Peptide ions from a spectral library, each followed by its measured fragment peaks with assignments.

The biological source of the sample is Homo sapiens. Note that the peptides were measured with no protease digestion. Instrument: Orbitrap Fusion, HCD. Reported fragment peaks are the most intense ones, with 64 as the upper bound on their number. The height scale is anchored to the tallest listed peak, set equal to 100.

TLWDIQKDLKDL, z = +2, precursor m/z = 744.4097
101.070;10 "Imm-Q", 110.071;19, 120.080;21, 129.102;100, 136.075;28,
143.117;10, 159.091;51 "Imm-W", 173.485;15, 187.144;59 "a2", 201.123;13,
215.138;19 "b2", 226.118;8, 240.134;10, 285.086;8, 302.113;14,
375.222;9 "y3", 516.245;9 "b4", 637.342;12 "y10 2+", 665.912;8, 678.861;8 "b11 2+",
698.135;8, 706.892;23, 707.019;8, 707.142;11, 707.259;12,
713.258;10, 713.379;11, 715.902;16, 716.742;10, 717.179;8,
719.989;20, 720.607;11, 721.655;10, 728.112;8, 728.581;8,
730.651;9, 731.048;11, 731.249;10, 731.367;8, 731.424;8 "y6",
731.485;8, 731.912;10, 734.170;10, 736.374;9, 736.595;8,
738.828;13, 739.695;9, 741.625;10, 741.879;10, 742.411;10,
750.153;9, 750.592;8, 755.961;8, 757.107;9, 758.199;9,
784.003;9, 807.062;8, 807.906;8, 841.483;9 "y7-H2O", 859.486;9 "y7",
972.568;11 "y8", 1000.507;13 "b8", 1087.600;8 "y9", 1273.678;18 "y10"
Assignment confidence: 99%

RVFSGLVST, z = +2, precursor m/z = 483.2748
86.096;28 "Imm-L/I", 102.055;7 "y1-H2O", 110.071;27, 118.086;6, 120.065;33 "y1",
120.081;5 "Imm-F", 129.102;5, 130.050;6, 130.065;10, 132.081;11,
143.118;5, 144.081;4, 159.092;38, 170.060;21, 171.076;27,
187.087;5, 187.108;4, 189.087;31 "y2-H2O", 200.143;8, 207.098;48 "y2",
209.103;6, 211.155;11, 227.154;4, 239.150;3 "b2-NH3", 255.149;17,
270.145;3, 272.176;27, 283.144;5, 292.141;11, 294.120;4,
300.171;15, 335.183;4, 345.156;6, 363.178;12, 380.160;4,
380.229;7 "b7 2+", 380.675;3, 397.220;4, 398.171;8, 407.168;3,
415.198;7, 423.746;19 "b8 2+", 424.707;6, 434.215;9, 465.264;71,
474.269;9 "p-H2O 2+", 474.732;27, 478.204;6, 519.304;7 "a5", 530.273;4 "b5-NH3",
547.299;31 "b5", 549.242;5, 551.294;35, 615.361;8, 632.388;46 "a6",
660.383;67 "b6", 666.320;36, 714.429;3, 731.456;44 "a7", 759.450;100 "b7",
779.403;6, 818.486;4 "a8", 828.471;3 "b8-H2O", 846.482;20 "b8"
Assignment confidence: 95%

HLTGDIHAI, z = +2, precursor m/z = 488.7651
83.060;3, 84.081;2, 86.096;7 "Imm-L/I", 93.045;3, 110.071;100 "Imm-H",
110.075;2, 129.102;3, 132.102;2 "y1", 138.066;4, 157.134;1,
166.061;3, 178.134;8, 181.108;3 "HA-CO internal", 203.139;2 "y2", 206.129;2,
209.103;6 "HA internal", 215.139;1 "LT internal", 223.155;23 "a2", 227.114;1, 234.124;3,
251.150;33 "b2", 274.104;4 "TGD internal", 290.162;2, 322.188;3 "y3-H2O", 340.198;8 "y3",
352.198;2 "b3", 366.141;1, 373.701;2, 378.694;1 "b7-H2O 2+", 387.188;2 "LTGD internal",
387.699;16 "b7 2+", 409.219;1 "b4", 423.217;9 "b8 2+", 432.223;2, 453.282;6 "y4",
479.226;1, 479.759;7 "p-H2O 2+", 496.252;3 "a5", 506.236;5 "b5-H2O", 524.247;22 "b5",
591.325;1, 595.284;4, 609.336;6 "a6", 619.320;3 "b6-H2O", 625.330;1 "y6",
637.331;21 "b6", 708.367;2 "y7-H2O", 726.378;10 "y7", 774.390;1 "b7", 839.462;3 "y8"
Assignment confidence: 99%